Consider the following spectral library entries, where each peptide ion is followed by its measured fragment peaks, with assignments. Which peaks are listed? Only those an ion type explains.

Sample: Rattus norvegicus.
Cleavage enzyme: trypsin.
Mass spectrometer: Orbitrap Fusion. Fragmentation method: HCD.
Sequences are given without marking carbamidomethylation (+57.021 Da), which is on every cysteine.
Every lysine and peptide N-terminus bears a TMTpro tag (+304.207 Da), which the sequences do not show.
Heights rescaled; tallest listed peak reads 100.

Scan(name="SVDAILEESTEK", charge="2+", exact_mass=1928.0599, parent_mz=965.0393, mz_values=np.array([305.214, 392.246, 451.320, 463.319, 491.314, 580.363, 606.341, 649.384, 677.378, 681.409, 762.466, 768.442, 790.461, 897.484, 898.485, 903.547, 1008.517, 1026.526, 1027.526, 1032.585, 1033.591, 1139.605, 1161.630, 1162.634]), intensity_values=np.array([55.6, 52.4, 94.2, 6.7, 29.8, 22.6, 100.0, 6.4, 99.6, 17.1, 14.5, 22.4, 68.3, 14.8, 15.5, 19.3, 6.9, 14.3, 18.2, 16.9, 21.9, 14.0, 13.5, 17.1]), ion=["cleaved tag", "b1", "y1", "a2", "b2", "y2", "b3", "a4", "b4", "y3", "a5", "y4", "b5", "y5", "y5 isotope", "b6", "y6-18", "y6", "y6 isotope", "b7", "b7 isotope", "y7", "b8", "b8 isotope"])
ID confidence: 99%

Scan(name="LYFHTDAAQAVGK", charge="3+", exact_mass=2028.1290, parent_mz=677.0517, mz_values=np.array([120.081, 136.076, 200.103, 217.082, 239.114, 285.135, 288.119, 305.214, 354.141, 390.304, 418.298, 433.248, 451.320, 474.767, 483.772, 508.341, 532.280, 541.285, 553.367, 567.798, 568.300, 576.803, 581.362, 603.317, 607.409, 612.322, 612.824, 667.345, 667.847, 700.435, 728.430, 789.477, 806.504, 837.492, 865.488, 877.541, 1081.561]), intensity_values=np.array([12.8, 3.9, 6.9, 5.5, 5.8, 3.8, 7.3, 22.6, 8.2, 10.9, 40.1, 30.3, 35.8, 5.4, 17.2, 98.1, 32.0, 100.0, 4.0, 10.6, 14.2, 66.8, 51.3, 8.9, 41.7, 22.8, 30.3, 4.1, 4.3, 14.6, 67.9, 8.8, 7.4, 5.7, 7.1, 5.7, 4.5]), ion=["imm F", "imm Y", "internal-AQ", "internal-TD", "internal-HT", "internal-FH", "internal-TDA", "cleaved tag", "internal-HTD", "a1", "b1", "b4^2", "y1", "b5-18^2", "b5^2", "y2", "b6-18^2", "b6^2", "a2", "b7-18^2", "b7-18^2 isotope", "b7^2", "b2", "b8-18^2", "y3", "b8^2", "b8^2 isotope", "b9-18^2", "b9-18^2 isotope", "a3", "b3", "y5-17", "y5", "a4", "b4", "y6", "b6"])
ID confidence: 99%

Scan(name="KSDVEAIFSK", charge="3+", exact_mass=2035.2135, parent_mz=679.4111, mz_values=np.array([120.081, 305.215, 369.262, 451.320, 470.291, 519.825, 538.352, 584.347, 619.865, 676.407, 685.420, 737.515, 784.457, 798.504, 869.541, 1097.652, 1098.655, 1167.684, 1238.721, 1299.712]), intensity_values=np.array([13.5, 41.6, 15.3, 64.8, 100.0, 14.9, 66.0, 77.0, 71.5, 31.9, 63.3, 16.3, 10.6, 18.7, 15.2, 7.5, 8.2, 11.2, 8.6, 7.9]), ion=["imm F", "cleaved tag", "b1^2", "y1", "b3^2", "b4^2", "y2", "b5^2", "b6^2", "b7^2", "y3", "b1", "b9-18^2", "y4", "y5", "y7", "y7 isotope", "b5", "b6", "y9"])
ID confidence: 99%

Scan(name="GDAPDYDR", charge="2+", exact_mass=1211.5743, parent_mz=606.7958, mz_values=np.array([136.076, 157.108, 158.092, 175.119, 185.092, 213.087, 251.102, 273.119, 279.097, 284.124, 290.146, 305.214, 362.236, 376.151, 436.182, 453.209, 477.263, 491.177, 520.305, 548.300, 551.209, 568.235, 648.262, 665.289, 718.313, 719.299, 736.326, 760.379, 833.341, 851.353, 1038.467]), intensity_values=np.array([11.6, 2.1, 10.0, 89.2, 2.2, 13.1, 2.8, 9.0, 3.4, 2.1, 5.0, 3.3, 2.3, 3.3, 7.8, 92.5, 37.9, 10.9, 3.5, 24.1, 5.3, 2.4, 8.6, 10.7, 3.5, 4.7, 100.0, 30.0, 2.1, 2.6, 3.9]), ion=["imm Y", "y1-18", "y1-17", "y1", "internal-PD-28", "internal-PD", "internal-DY-28", "y2-17", "internal-DY", "internal-DAP", "y2", "cleaved tag", "b1", "internal-PDY", "y3-17", "y3", "b2", "internal-PDYD", "a3", "b3", "y4-17", "y4", "y5-17", "y5", "y6-18", "y6-17", "y6", "b5", "y7-18", "y7", "b7"])
ID confidence: 99%

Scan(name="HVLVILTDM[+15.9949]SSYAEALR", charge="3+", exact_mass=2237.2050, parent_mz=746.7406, mz_values=np.array([136.076, 175.119, 221.640, 263.070, 271.175, 272.124, 288.203, 305.214, 327.717, 359.240, 377.251, 414.278, 433.793, 442.273, 488.282, 513.346, 541.342, 559.320, 654.426, 722.383, 725.499, 753.494, 809.415, 866.577, 878.437, 896.446, 979.484, 1043.481, 1094.510, 1158.510, 1195.557, 1259.556, 1308.642, 1421.725]), intensity_values=np.array([3.2, 16.5, 12.2, 3.6, 61.4, 2.8, 4.0, 8.3, 100.0, 11.1, 68.1, 5.8, 9.3, 53.8, 4.4, 4.0, 41.8, 9.8, 34.7, 9.2, 2.7, 25.4, 14.7, 8.6, 3.2, 20.1, 16.8, 4.5, 12.8, 3.1, 20.2, 5.1, 10.2, 4.8]), ion=["imm Y", "y1", "b1^2", "internal-DM[+15.9949]", "b2^2", "internal-AEA", "y2", "cleaved tag", "b3^2", "y3", "b4^2", "a1", "b5^2", "b1", "y4", "a2", "b2", "y5", "b3", "y6", "a4", "b4", "y7", "b5", "y8-18", "y8", "y9-64", "y9", "y10-64", "y10", "y11-64", "y11", "y12-64", "y13-64"])
ID confidence: 99%

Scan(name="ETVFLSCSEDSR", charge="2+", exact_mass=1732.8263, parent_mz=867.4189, mz_values=np.array([120.081, 158.092, 175.119, 201.123, 244.141, 245.124, 248.070, 262.151, 305.214, 348.192, 360.152, 377.178, 406.262, 434.257, 506.221, 535.304, 593.252, 606.378, 616.362, 634.373, 753.446, 781.441, 840.315, 858.416, 894.525, 953.399, 963.543, 981.554, 1100.466, 1199.535, 1300.583, 1472.688]), intensity_values=np.array([2.5, 5.8, 12.0, 1.7, 2.4, 6.7, 4.0, 100.0, 7.4, 2.1, 2.5, 9.8, 5.7, 15.8, 1.9, 11.8, 4.7, 3.6, 2.5, 14.7, 3.4, 17.2, 6.5, 4.4, 6.3, 5.0, 2.3, 2.9, 7.2, 3.9, 9.8, 4.3]), ion=["imm F", "y1-17", "y1", "internal-TV", "y2-18", "y2-17", "internal-SC", "y2", "cleaved tag", "internal-TVF", "y3-17", "y3", "a1", "b1", "y4", "b2", "y5", "a3", "b3-18", "b3", "a4", "b4", "y7", "p-18^2", "b5", "y8", "b6-18", "b6", "y9", "y10", "y11", "b10"])
ID confidence: 99%